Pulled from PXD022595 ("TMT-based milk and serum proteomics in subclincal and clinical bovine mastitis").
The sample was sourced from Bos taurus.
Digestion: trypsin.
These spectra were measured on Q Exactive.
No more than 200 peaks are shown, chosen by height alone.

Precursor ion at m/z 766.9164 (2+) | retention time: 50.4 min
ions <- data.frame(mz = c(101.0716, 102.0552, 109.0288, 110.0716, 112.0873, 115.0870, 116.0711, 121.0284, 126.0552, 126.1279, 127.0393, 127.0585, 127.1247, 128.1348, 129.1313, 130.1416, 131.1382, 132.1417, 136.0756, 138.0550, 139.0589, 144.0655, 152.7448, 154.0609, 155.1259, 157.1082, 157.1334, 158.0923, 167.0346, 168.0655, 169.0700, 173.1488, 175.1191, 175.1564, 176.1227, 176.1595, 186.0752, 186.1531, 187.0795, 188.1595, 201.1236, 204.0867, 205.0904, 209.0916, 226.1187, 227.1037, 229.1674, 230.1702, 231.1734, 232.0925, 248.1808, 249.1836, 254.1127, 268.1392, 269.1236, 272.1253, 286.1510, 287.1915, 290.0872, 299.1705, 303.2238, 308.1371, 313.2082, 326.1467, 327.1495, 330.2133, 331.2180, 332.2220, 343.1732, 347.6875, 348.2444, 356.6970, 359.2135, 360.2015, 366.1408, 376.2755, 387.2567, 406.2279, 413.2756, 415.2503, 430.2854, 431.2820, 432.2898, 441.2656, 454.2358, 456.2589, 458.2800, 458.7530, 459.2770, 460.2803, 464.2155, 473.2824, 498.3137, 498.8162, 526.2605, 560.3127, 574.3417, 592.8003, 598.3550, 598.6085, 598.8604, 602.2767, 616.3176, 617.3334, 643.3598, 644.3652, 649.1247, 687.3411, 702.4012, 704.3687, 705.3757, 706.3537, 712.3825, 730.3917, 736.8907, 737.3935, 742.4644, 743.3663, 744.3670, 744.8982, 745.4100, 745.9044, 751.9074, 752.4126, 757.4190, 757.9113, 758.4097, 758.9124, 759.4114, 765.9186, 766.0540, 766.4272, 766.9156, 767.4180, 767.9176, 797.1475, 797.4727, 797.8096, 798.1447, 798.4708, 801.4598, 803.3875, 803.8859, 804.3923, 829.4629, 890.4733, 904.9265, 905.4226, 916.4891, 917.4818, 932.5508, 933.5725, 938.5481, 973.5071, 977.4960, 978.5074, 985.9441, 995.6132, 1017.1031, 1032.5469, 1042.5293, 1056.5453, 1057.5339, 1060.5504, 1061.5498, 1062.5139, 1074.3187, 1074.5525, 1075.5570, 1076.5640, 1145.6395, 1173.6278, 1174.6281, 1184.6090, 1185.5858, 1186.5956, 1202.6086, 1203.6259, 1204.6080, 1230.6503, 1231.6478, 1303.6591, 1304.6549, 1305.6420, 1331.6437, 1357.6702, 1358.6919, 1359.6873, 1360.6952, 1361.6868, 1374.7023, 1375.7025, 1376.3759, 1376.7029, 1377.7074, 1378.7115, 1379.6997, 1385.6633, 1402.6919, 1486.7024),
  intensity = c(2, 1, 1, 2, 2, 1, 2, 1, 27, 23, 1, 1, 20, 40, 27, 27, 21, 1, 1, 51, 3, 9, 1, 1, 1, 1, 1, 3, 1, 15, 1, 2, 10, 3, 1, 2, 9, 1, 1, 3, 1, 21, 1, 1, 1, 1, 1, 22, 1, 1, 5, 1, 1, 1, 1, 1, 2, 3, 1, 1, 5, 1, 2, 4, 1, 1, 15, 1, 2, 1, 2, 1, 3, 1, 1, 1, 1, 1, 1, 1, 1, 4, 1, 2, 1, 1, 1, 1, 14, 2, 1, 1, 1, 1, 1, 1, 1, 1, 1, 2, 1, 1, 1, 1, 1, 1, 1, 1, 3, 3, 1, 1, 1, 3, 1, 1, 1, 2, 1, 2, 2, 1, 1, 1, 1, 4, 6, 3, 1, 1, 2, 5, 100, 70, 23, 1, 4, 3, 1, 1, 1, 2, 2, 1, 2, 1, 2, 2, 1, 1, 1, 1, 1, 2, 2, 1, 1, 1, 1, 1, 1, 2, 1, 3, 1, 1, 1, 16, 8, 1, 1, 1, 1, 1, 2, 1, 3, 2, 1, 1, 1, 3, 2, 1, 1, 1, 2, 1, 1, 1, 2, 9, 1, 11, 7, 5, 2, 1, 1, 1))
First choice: (+229.16)-TQPSSVSGSLGQR
Posterior probability: 0.99
Competing matches: n/a
PTMs: a TMT 6/10/11-plex tag on the N-terminus
Calculated monoisotopic mass: 1531.8157 Da
Intensity explained: 64%
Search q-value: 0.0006
Peptide ends: one end was not made by the enzyme
Residues whose order the peaks leave open: none
Interpreted peaks:
mz,ion
175.1191,y1
360.2015,y3
473.2824,y4
560.3127,y5
617.3334,y6
704.3687,y7
890.4733,y9
977.4960,y10
1074.5525,y11
1202.6086,y12
331.2180,b1
459.2770,b2
643.3598,b4
730.3917,b5
829.4629,b6
916.4891,b7
973.5071,b8
1060.5504,b9
1173.6278,b10
1230.6503,b11
1358.6919,b12
157.1082,y1-H2O
158.0923,y1-NH3
286.1510,y2-NH3
343.1732,y3-NH3
456.2589,y4-NH3
687.3411,y7-NH3
1056.5453,y11-H2O
1057.5339,y11-NH3
1184.6090,y12-H2O
1185.5858,y12-NH3
592.8003,y12-H2O^2
441.2656,b2-H2O
712.3825,b5-H2O
1042.5293,b9-H2O
303.2238,a1
431.2820,a2
702.4012,a5
801.4598,a6
1032.5469,a9
1145.6395,a10
757.9113,precursor-H2O^2
758.4097,precursor-NH3^2
766.9156,precursor^2
232.0925,internal SGS
254.1127,internal PSS-H2O
272.1253,internal PSS
299.1705,internal LGQ
101.0716,immonium Q
112.0873,immonium R-NH3
230.1702,tag ion
126.1279,reporter
127.1247,reporter
128.1348,reporter
129.1313,reporter
130.1416,reporter
131.1382,reporter
132.1417,reporter+i
176.1227,y1+i
231.1734,tag ion+i
332.2220,b1+i
432.2898,a2+i
460.2803,b2+i
644.3652,b4+i
705.3757,y7+i
758.9124,precursor-NH3^2+i
759.4114,precursor-NH3^2+2i
767.4180,precursor^2+i
767.9176,precursor^2+2i
978.5074,y10+i
1061.5498,b9+i
1075.5570,y11+i
1076.5640,y11+2i
1174.6281,b10+i
1186.5956,y12-NH3+i
1231.6478,b11+i
1359.6873,b12+i
1360.6952,b12+2i
1361.6868,b12+3i